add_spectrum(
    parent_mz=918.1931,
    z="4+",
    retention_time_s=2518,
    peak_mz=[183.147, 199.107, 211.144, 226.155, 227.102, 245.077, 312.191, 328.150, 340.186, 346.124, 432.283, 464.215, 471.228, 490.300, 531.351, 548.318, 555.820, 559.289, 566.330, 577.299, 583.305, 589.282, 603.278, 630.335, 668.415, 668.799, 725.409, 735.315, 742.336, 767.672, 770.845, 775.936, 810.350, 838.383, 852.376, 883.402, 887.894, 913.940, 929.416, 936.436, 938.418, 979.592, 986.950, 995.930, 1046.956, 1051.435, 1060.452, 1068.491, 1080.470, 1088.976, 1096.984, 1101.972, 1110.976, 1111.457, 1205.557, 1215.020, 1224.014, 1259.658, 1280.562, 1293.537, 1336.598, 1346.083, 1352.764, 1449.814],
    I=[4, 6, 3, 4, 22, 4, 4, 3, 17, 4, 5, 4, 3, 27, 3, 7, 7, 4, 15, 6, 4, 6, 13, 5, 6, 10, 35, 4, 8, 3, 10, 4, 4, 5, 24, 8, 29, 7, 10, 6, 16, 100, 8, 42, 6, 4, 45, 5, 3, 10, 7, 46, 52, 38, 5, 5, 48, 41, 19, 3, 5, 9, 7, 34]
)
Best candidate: KPEEVGAGDQGHMFGYATDETPELMPLTHVLATK (confidence 0.65) or KPEDIGAGDQGHMFGYATDETPELMPLTHVLATK (confidence 0.35)
Neutral mass: 3668.743 Da
Fragment matches (top candidate):
internal-PL-28 183.147
internal-TP 199.107
internal-PL 211.144
b2 226.155
internal-PE 227.102
internal-DE 245.077
internal-PLT 312.191
internal-ETP 328.150
internal-PEL 340.186
internal-TDE 346.124
y4 432.283
internal-PELM 471.228
y9^2+ 490.300
y5 531.351
internal-PLTHV 548.318
y10^2+ 555.820
b5 583.305
b12^2+ 603.278
y6 668.415
b13^2+ 668.799
y13^2+ 725.409
b14^2+ 742.336
b15^2+ 770.845
y14^2+ 775.936
b16^2+ 852.376
b9 883.402
b17^2+ 887.894
parent-17^4+ 913.940
b18-18^2+ 929.416
b18^2+ 938.418
y9 979.592
b19^2+ 995.930
b20-18^2+ 1051.435
b20^2+ 1060.452
b11 1068.491
b21-18^2+ 1101.972
b21^2+ 1110.976
b12 1205.557
b23-18^2+ 1215.020
b23^2+ 1224.014
b24^2+ 1280.562
b13 1336.598
b25^2+ 1346.083
y12 1352.764
y13 1449.814

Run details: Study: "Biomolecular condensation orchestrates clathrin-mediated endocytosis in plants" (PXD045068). Organism(s): Arabidopsis thaliana. Sample conditions: strain: PSB-D; material: cell suspension culture. Proteins were subjected to digestion with trypsin. Run on Q Exactive.